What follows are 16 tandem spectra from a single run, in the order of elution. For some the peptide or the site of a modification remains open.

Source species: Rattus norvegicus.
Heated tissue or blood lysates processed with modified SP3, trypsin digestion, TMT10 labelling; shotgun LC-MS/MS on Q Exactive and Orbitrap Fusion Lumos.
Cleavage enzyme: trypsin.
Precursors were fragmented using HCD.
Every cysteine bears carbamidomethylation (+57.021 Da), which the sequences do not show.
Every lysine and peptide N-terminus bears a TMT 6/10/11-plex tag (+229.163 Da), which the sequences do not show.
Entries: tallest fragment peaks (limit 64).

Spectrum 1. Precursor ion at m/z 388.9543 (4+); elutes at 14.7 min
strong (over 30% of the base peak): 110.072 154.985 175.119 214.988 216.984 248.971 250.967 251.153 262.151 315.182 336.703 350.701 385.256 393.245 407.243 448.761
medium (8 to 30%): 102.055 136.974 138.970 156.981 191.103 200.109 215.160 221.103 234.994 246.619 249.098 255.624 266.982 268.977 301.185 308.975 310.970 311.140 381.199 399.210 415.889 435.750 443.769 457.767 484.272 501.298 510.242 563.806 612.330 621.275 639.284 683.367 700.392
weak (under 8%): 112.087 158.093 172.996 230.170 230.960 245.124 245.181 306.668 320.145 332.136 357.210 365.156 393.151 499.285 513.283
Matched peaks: 102.06 -> imm E, 110.07 -> imm H, 112.09 -> imm R-NH3, 158.09 -> y1-NH3+, 175.12 -> y1+, 191.10 -> y3-H2O++, 200.11 -> y3++, 221.10 -> internal E[-18.0106]H-CO, 230.17 -> intact tag, 245.12 -> y2-NH3+, 246.62 -> y4-H2O++, 249.10 -> internal E[-18.0106]H, 251.15 -> b2++, 255.62 -> y4++, 262.15 -> y2+, 306.67 -> b3-NH3++, 311.14 -> y5-H2O++, 315.18 -> b3++, 320.15 -> y5++, 350.70 -> b4++, 381.20 -> y3-H2O+, 399.21 -> y3+, 407.24 -> b5++, 448.76 -> b6-H2O++, 457.77 -> b6++, 484.27 -> b2-NH3+, 501.30 -> b2+, 510.24 -> y4+, 513.28 -> b7-H2O++, 612.33 -> b3-NH3+, 621.28 -> y5-H2O+, 639.28 -> y5+, 683.37 -> b4-NH3+, 700.39 -> b4+
Suggested sequence: RDQALTEE[-18.0106]HSR - 0.70; else RDQALTE[-18.0106]EHSR - 0.15

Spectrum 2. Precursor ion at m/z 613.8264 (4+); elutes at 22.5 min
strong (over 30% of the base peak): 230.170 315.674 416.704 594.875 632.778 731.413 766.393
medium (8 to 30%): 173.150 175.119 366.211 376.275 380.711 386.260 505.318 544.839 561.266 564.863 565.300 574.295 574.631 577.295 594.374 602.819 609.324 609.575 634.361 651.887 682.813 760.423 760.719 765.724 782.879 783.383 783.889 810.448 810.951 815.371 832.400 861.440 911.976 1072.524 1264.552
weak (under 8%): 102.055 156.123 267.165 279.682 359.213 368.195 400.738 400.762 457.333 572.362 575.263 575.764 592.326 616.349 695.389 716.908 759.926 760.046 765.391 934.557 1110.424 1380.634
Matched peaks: 102.06 -> imm E, 230.17 -> intact tag, 315.67 -> b3++, 359.21 -> b1+, 366.21 -> y4++, 376.28 -> y1+, 416.70 -> b5++, 457.33 -> internal VK, 505.32 -> y2+, 544.84 -> y5++, 572.36 -> internal DVK, 574.30 -> b11+++, 574.63 -> b11+++ isotope, 575.26 -> b8++, 575.76 -> b8++ isotope, 594.37 -> y6++, 594.88 -> y6++ isotope, 609.32 -> parent-NH3++++, 609.58 -> parent-NH3++++ isotope, 616.35 -> y3-H2O+, 632.78 -> b9++, 634.36 -> y3+, 651.89 -> y7++, 731.41 -> y4+, 759.93 -> y9++, 760.42 -> y9++ isotope, 810.45 -> y10++, 810.95 -> y10++ isotope, 815.37 -> b5-NH3+, 832.40 -> b5+, 1264.55 -> b9+
Suggested sequence: ERDSDTSEDVKPEEK picked at isotope +1 - 0.99

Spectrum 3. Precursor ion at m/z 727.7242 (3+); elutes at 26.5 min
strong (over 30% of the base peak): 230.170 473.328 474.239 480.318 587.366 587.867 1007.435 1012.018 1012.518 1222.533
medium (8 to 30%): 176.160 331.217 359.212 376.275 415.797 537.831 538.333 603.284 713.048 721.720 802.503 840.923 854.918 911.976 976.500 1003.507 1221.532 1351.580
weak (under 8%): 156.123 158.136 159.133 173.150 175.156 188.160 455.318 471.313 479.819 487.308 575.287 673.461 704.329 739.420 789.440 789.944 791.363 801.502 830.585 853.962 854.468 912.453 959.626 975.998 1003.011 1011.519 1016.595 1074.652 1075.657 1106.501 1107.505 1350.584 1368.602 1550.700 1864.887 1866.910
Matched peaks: 230.17 -> intact tag, 331.22 -> a1+, 359.21 -> b1+, 376.28 -> y1+, 415.80 -> y3++, 455.32 -> y2-H2O+, 471.31 -> y4-H2O++, 473.33 -> y2+, 474.24 -> b2+, 480.32 -> y4++, 487.31 -> internal EK, 537.83 -> y5++, 538.33 -> y5++ isotope, 575.29 -> a3+, 587.37 -> y6++, 587.87 -> y6++ isotope, 603.28 -> b3+, 704.33 -> b4+, 721.72 -> parent-NH3+++, 789.44 -> y10++, 789.94 -> y10++ isotope, 791.36 -> b5+, 830.59 -> y3+, 853.96 -> y11++, 854.47 -> y11++ isotope, 959.63 -> y4+, 1007.44 -> b7+, 1074.65 -> y5+, 1075.66 -> y5+ isotope, 1106.50 -> b8+, 1107.51 -> b8+ isotope, 1221.53 -> b9+, 1222.53 -> b9+ isotope, 1350.58 -> b10+, 1351.58 -> b10+ isotope
Suggested sequence: EDETSTDVDEKPK picked at isotope +1 - 0.99

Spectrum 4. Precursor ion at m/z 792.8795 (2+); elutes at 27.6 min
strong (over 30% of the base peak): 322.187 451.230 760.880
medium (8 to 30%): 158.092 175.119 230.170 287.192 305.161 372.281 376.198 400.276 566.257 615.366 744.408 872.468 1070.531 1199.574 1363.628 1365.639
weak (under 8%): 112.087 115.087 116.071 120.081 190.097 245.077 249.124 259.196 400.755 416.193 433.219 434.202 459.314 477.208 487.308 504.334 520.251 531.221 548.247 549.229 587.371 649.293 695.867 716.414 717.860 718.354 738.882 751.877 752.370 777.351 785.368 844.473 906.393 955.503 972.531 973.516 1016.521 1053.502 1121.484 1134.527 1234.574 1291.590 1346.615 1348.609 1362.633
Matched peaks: 112.09 -> imm R-NH3, 120.08 -> imm F, 158.09 -> y1-NH3+, 175.12 -> y1+, 230.17 -> intact tag, 245.08 -> internal N[+0.9840]E, 259.20 -> a1+, 287.19 -> b1+, 305.16 -> y2-NH3+, 322.19 -> y2+, 372.28 -> a2+, 400.28 -> b2+, 433.22 -> y3-H2O+, 434.20 -> y3-NH3+, 451.23 -> y3+, 459.31 -> a3+, 487.31 -> b3+, 548.25 -> y4-H2O+, 549.23 -> y4-NH3+, 566.26 -> y4+, 587.37 -> a4+, 615.37 -> b4+, 649.29 -> y5-CH4SO+, 716.41 -> a5+, 744.41 -> b5+, 760.88 -> parent-CH4SO++, 777.35 -> y6-CH4SO+, 844.47 -> a6+, 872.47 -> b6+, 906.39 -> y7-CH4SO+, 955.50 -> b7-CH4SO+, 1070.53 -> b8-CH4SO+, 1121.48 -> y9-CH4SO+, 1134.53 -> b8+, 1199.57 -> b9-CH4SO+, 1234.57 -> y10-CH4SO+
Suggested sequence: GISQEQM[+15.9949]N[+0.9840]EFR - 0.99

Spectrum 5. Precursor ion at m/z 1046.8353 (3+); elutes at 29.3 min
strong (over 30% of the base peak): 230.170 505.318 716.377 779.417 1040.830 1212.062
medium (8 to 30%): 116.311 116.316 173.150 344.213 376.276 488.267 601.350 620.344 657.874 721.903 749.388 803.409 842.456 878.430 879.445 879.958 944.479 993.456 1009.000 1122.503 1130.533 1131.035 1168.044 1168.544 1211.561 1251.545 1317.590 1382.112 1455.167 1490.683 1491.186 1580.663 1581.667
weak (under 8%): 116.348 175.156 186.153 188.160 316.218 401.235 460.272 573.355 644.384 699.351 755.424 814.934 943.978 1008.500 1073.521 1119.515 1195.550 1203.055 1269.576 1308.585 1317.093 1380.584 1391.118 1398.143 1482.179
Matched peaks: 230.17 -> intact tag, 316.22 -> a1+, 344.21 -> b1+, 376.28 -> y1+, 401.24 -> b2+, 460.27 -> a3+, 488.27 -> b3+, 505.32 -> y2+, 573.36 -> a4+, 601.35 -> b4+, 620.34 -> y3+, 657.87 -> b9++, 699.35 -> b5-NH3+, 716.38 -> b5+, 721.90 -> b10++, 749.39 -> y4+, 755.42 -> internal PGKQD, 779.42 -> b11++, 803.41 -> b6+, 814.93 -> b12++, 878.43 -> y5+, 943.98 -> b14++, 944.48 -> b14++ isotope, 993.46 -> y6+, 1008.50 -> b15++, 1009.00 -> b15++ isotope, 1040.83 -> parent-NH3+++, 1119.52 -> y15++, 1122.50 -> y7+, 1130.53 -> b17++, 1131.04 -> b17++ isotope, 1168.04 -> y16++, 1168.54 -> y16++ isotope, 1203.06 -> y17-NH3++, 1211.56 -> y17++, 1212.06 -> y17++ isotope, 1251.55 -> y8+, 1308.59 -> b20-NH3++, 1317.09 -> b20++, 1317.59 -> b20++ isotope, 1380.58 -> y9+, 1580.66 -> y11+, 1581.67 -> y11+ isotope
Suggested sequence: NGSLDSPGKQDAEEEEDEEDEK picked at isotope +1 - 0.99

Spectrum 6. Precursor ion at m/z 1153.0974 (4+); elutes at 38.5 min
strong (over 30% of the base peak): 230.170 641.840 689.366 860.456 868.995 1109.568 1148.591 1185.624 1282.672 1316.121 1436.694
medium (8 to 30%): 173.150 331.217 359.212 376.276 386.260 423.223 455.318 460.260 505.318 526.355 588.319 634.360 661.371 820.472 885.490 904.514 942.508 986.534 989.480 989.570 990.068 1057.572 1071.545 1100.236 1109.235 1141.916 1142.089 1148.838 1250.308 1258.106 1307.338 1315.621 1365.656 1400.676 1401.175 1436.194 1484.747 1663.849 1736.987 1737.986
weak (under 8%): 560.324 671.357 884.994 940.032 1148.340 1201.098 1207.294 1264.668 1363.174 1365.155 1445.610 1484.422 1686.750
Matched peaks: 230.17 -> intact tag, 331.22 -> a1+, 359.21 -> b1+, 376.28 -> y1+, 423.22 -> internal PPVE, 455.32 -> internal PK, 460.26 -> b2+, 505.32 -> y2+, 526.36 -> internal APK, 560.32 -> a3+, 588.32 -> b3+, 634.36 -> y3+, 641.84 -> y9++, 661.37 -> a4+, 671.36 -> b4-H2O+, 689.37 -> b4+, 820.47 -> b11++, 860.46 -> y5+, 869.00 -> y11++, 884.99 -> b12++, 885.49 -> b6+, 904.51 -> y12++, 940.03 -> y13++, 942.51 -> b13++, 986.53 -> b7+, 989.57 -> y14++, 990.07 -> y14++ isotope, 1057.57 -> b8+, 1071.55 -> b15++, 1109.24 -> b24+++, 1109.57 -> b24+++ isotope, 1148.34 -> parent-NH3++++, 1148.59 -> parent-NH3++++ isotope, 1148.84 -> parent-NH3++++ 2nd isotope, 1185.62 -> b9+, 1258.11 -> b18++, 1264.67 -> b10-H2O+, 1282.67 -> b10+, 1315.62 -> b19++, 1316.12 -> b19++ isotope, 1365.16 -> b20++, 1365.66 -> b20++ isotope, 1400.68 -> b21++, 1401.18 -> b21++ isotope, 1436.19 -> b22++, 1436.69 -> b22++ isotope, 1736.99 -> y11+, 1737.99 -> y11+ isotope
Suggested sequence: ETQTPVTAQPKEDEEEEDDVAAPKPPVEPEEEK picked at isotope +2 - 0.99

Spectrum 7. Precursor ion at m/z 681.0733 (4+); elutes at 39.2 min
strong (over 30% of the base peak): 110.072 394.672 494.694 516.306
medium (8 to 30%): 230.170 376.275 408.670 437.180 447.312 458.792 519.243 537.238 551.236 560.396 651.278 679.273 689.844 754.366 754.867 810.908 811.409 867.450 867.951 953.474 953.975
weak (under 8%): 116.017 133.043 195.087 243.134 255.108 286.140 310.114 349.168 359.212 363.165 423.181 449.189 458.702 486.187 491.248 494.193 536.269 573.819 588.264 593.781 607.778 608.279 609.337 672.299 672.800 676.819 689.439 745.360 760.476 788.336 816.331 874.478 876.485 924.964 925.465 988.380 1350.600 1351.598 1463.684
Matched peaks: no ion series assigned
Suggested sequence: unassigned

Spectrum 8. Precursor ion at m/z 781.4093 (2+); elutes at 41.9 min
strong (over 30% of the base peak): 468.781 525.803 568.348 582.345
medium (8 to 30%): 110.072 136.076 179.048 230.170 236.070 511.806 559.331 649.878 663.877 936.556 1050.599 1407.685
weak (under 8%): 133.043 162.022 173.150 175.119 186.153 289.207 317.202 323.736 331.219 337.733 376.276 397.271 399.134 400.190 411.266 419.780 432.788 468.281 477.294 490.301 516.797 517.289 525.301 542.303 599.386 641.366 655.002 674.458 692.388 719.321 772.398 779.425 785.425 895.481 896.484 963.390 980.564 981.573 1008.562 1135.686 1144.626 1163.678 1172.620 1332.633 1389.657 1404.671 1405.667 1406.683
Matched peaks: 133.04 -> imm C(cam), 136.08 -> imm Y, 179.05 -> y1+, 230.17 -> intact tag, 236.07 -> y2+, 289.21 -> a1+, 317.20 -> b1+, 399.13 -> y3+, 468.78 -> b4++, 516.80 -> b5-H2O++, 517.29 -> b5-NH3++, 525.80 -> b5++, 582.35 -> b6++, 663.88 -> b7++, 674.46 -> b2+, 692.39 -> b8++, 772.40 -> parent-H2O++, 936.56 -> b4+, 1050.60 -> b5+, 1135.69 -> a6+, 1163.68 -> b6+
Suggested sequence: SKFDNLYGC - 0.99

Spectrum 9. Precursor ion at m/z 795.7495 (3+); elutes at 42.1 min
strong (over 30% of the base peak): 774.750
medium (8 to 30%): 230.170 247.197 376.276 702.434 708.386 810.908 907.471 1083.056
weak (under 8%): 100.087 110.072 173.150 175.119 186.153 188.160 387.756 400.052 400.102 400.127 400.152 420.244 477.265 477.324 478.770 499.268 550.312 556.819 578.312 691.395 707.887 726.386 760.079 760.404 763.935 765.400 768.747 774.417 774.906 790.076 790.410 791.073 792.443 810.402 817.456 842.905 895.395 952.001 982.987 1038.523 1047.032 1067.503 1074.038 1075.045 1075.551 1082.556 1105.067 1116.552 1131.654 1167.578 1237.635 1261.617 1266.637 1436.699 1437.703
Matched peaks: 230.17 -> intact tag, 376.28 -> y1+, 420.24 -> b1+, 477.27 -> b2+, 477.32 -> y2+, 478.77 -> y6-NH3++, 550.31 -> a3+, 578.31 -> b3+, 691.40 -> b4+, 702.43 -> y4+, 774.42 -> parent-CH4SO+++, 790.08 -> parent-NH3+++, 792.44 -> b5+, 817.46 -> y5+, 907.47 -> b6+, 1067.50 -> b7+
Suggested sequence: W[+3.9949]GTLTDCVVM[+15.9949]RDPQTK - 0.90

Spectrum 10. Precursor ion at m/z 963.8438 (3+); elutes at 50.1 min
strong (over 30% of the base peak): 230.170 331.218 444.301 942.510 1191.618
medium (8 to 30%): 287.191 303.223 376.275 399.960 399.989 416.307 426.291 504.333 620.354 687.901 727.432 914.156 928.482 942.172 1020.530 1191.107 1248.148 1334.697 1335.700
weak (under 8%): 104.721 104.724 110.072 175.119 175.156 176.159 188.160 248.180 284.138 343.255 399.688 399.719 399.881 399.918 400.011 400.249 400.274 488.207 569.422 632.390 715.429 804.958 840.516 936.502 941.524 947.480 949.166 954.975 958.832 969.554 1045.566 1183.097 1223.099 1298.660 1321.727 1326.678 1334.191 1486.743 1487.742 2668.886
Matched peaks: 230.17 -> intact tag, 303.22 -> a1+, 331.22 -> b1+, 376.28 -> y1+, 416.31 -> a2+, 426.29 -> b2-H2O+, 444.30 -> b2+, 504.33 -> y2+, 620.35 -> b8++, 632.39 -> y3+, 715.43 -> y4-CH4SO+, 727.43 -> b4+, 840.52 -> b5+, 942.17 -> parent-CH4SO+++, 942.51 -> parent-CH4SO+++ isotope, 947.48 -> b14-NH3++, 969.55 -> b6+, 1045.57 -> y7-CH4SO+, 1486.74 -> y11-CH4SO+, 1487.74 -> y11-CH4SO+ isotope
Suggested sequence: TIPWLENRVPENTMQAM[+15.9949]QQK picked at isotope +1 - 0.55; else TIPWLENRVPENTM[+15.9949]QAMQQK picked at isotope +1 - 0.35

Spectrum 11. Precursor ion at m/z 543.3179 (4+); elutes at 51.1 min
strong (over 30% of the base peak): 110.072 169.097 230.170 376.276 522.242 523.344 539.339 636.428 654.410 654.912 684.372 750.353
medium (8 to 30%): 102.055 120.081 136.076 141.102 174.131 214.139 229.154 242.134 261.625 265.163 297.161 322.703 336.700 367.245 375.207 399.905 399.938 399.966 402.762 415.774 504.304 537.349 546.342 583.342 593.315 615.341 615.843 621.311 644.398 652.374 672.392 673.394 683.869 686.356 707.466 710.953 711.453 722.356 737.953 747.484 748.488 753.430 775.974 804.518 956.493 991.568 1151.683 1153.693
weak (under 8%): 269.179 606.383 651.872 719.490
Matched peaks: 102.06 -> imm E, 110.07 -> imm H, 120.08 -> imm F, 141.10 -> internal PA-CO, 169.10 -> internal PA, 230.17 -> intact tag, 367.25 -> internal PLR, 376.28 -> y1+, 402.76 -> y5++, 504.30 -> internal PLRH, 522.24 -> b2+, 523.34 -> y2+, 593.32 -> a3+, 615.34 -> b8++, 615.84 -> b8++ isotope, 621.31 -> b3+, 636.43 -> y3+, 654.41 -> y9++, 672.39 -> internal PLRHPA, 683.87 -> b9++, 684.37 -> b9++ isotope, 707.47 -> y4+, 710.95 -> y10++, 711.45 -> y10++ isotope, 722.36 -> a4+, 750.35 -> b4+, 804.52 -> y5+
Suggested sequence: EM[+31.9898]VELPLRHPALFK - 0.90

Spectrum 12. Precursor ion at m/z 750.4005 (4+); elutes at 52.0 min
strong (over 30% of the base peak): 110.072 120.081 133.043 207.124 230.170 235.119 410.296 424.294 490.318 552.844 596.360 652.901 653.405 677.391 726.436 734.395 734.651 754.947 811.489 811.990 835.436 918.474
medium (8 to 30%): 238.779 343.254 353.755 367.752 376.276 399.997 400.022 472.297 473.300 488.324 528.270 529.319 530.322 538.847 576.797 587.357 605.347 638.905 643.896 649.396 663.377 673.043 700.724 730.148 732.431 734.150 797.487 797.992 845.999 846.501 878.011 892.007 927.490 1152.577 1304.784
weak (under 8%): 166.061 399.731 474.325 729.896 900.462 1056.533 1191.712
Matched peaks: 110.07 -> imm H, 120.08 -> imm F, 133.04 -> imm C(cam), 207.12 -> internal PH-CO, 230.17 -> intact tag, 235.12 -> internal PH, 367.75 -> b2++, 376.28 -> y1+, 424.29 -> b3++, 488.32 -> b4++, 490.32 -> y2+, 552.84 -> b5++, 587.36 -> b6-H2O++, 596.36 -> b6++, 605.35 -> y3+, 643.90 -> b7-H2O++, 652.90 -> b7++, 653.41 -> b7++ isotope, 726.44 -> b8++, 734.15 -> parent-CH4SO++++, 734.40 -> y4+, 754.95 -> b9++, 811.49 -> b10++, 811.99 -> b10++ isotope, 835.44 -> y5+, 918.47 -> y6-CH4SO+, 1152.58 -> y8-CH4SO+, 1191.71 -> b6+
Suggested sequence: KFIQESIFGLCPHM[+15.9949]TEDNK picked at isotope +1 - 0.80; else KFIQESIFGLCP[+15.9949]HMTEDNK picked at isotope +1 - 0.10; else KFIQESIFGLCPH[+15.9949]MTEDNK picked at isotope +1 - 0.05

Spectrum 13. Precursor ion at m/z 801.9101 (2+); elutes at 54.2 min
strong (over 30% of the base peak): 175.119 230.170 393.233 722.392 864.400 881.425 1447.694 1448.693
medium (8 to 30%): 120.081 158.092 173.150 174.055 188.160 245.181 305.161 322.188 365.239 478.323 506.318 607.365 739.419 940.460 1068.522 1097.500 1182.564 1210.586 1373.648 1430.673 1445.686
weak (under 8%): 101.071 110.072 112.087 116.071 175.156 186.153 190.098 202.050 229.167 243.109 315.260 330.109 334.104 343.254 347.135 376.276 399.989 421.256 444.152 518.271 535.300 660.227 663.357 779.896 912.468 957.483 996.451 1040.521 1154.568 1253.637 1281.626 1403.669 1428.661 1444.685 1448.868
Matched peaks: 101.07 -> imm Q, 112.09 -> imm R-NH3, 120.08 -> imm F, 158.09 -> y1-NH3+, 175.12 -> y1+, 230.17 -> intact tag, 243.11 -> internal QN, 305.16 -> y2-NH3+, 322.19 -> y2+, 334.10 -> internal DW[+31.9898], 347.14 -> internal W[+31.9898]Q, 365.24 -> a1+, 393.23 -> b1+, 421.26 -> y3+, 478.32 -> a2+, 506.32 -> b2+, 518.27 -> y4-NH3+, 535.30 -> y4+, 607.37 -> b3+, 663.36 -> y5+, 722.39 -> b4+, 864.40 -> y6-NH3+, 881.43 -> y6+, 912.47 -> a5+, 940.46 -> b5+, 996.45 -> y7+, 1040.52 -> a6+, 1068.52 -> b6+, 1097.50 -> y8+, 1154.57 -> a7+, 1182.56 -> b7+, 1210.59 -> y9+, 1253.64 -> a8+, 1281.63 -> b8+
Suggested sequence: YITDW[+31.9898]QNVFR - 0.90

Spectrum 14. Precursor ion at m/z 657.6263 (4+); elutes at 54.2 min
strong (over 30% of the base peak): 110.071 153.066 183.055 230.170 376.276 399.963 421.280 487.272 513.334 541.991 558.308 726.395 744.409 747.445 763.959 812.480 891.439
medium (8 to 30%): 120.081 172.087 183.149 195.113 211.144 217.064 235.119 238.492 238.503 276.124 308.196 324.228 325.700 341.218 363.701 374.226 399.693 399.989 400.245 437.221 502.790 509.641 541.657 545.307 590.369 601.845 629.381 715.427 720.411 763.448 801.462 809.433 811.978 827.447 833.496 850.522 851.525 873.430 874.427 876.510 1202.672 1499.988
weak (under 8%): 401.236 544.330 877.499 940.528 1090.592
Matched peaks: 110.07 -> imm H, 183.15 -> internal IP-CO, 195.11 -> internal PP, 211.14 -> internal IP, 230.17 -> intact tag, 235.12 -> internal PH, 308.20 -> internal IPP, 324.23 -> internal PLL, 325.70 -> y3++, 341.22 -> internal LLN, 374.23 -> y4++, 376.28 -> y1+, 421.28 -> internal IPPL, 487.27 -> b2+, 513.33 -> y2+, 541.66 -> y12+++, 541.99 -> y12+++ isotope, 545.31 -> y7++, 558.31 -> b3+, 601.85 -> y8++, 726.40 -> b5-H2O+, 744.41 -> b5+, 747.45 -> y4+, 811.98 -> y12++, 812.48 -> y12++ isotope, 827.45 -> b6-CH4SO+, 873.43 -> b6-H2O+, 874.43 -> b6-H2O+ isotope, 891.44 -> b6+, 940.53 -> b7-CH4SO+, 1202.67 -> y8+
Suggested sequence: QEAVSM[+15.9949]IPPLLLNVEPHHK picked at isotope +1 - 0.99

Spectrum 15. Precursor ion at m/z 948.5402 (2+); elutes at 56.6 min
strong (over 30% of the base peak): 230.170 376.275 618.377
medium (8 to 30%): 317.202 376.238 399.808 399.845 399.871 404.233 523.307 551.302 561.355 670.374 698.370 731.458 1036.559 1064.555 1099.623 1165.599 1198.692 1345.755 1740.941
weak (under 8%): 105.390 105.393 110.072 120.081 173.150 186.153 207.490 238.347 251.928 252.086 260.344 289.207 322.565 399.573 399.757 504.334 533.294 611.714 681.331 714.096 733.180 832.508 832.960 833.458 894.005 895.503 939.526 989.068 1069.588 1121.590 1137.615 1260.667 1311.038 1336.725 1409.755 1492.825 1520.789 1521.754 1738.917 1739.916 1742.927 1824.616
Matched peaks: 120.08 -> imm F, 230.17 -> intact tag, 289.21 -> a1+, 317.20 -> b1+, 376.24 -> a2+, 376.28 -> y1+, 404.23 -> b2+, 504.33 -> y2+, 523.31 -> a3+, 533.29 -> b3-H2O+, 551.30 -> b3+, 561.36 -> y3+, 618.38 -> y4+, 670.37 -> a4+, 698.37 -> b4+, 731.46 -> y5+, 832.51 -> y6+, 939.53 -> parent-H2O++, 1036.56 -> a8+, 1064.56 -> b8+, 1099.62 -> y9+, 1137.62 -> a9+, 1165.60 -> b9+, 1198.69 -> y10+, 1260.67 -> b10-H2O+, 1345.76 -> y11+, 1492.83 -> y12+, 1520.79 -> b13+
Suggested sequence: SSFFVN[-17.0265]GLTLGGQK - 0.70

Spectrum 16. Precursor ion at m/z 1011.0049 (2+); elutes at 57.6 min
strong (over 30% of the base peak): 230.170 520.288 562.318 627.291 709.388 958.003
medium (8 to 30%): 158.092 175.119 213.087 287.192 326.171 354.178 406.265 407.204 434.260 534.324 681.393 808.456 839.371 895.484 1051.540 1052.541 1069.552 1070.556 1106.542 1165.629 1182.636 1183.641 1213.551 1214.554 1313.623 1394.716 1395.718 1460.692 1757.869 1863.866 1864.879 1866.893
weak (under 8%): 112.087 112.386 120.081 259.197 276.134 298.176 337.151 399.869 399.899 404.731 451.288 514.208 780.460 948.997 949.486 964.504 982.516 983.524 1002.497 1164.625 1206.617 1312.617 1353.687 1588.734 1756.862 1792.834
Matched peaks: no ion series assigned
Suggested sequence: unknown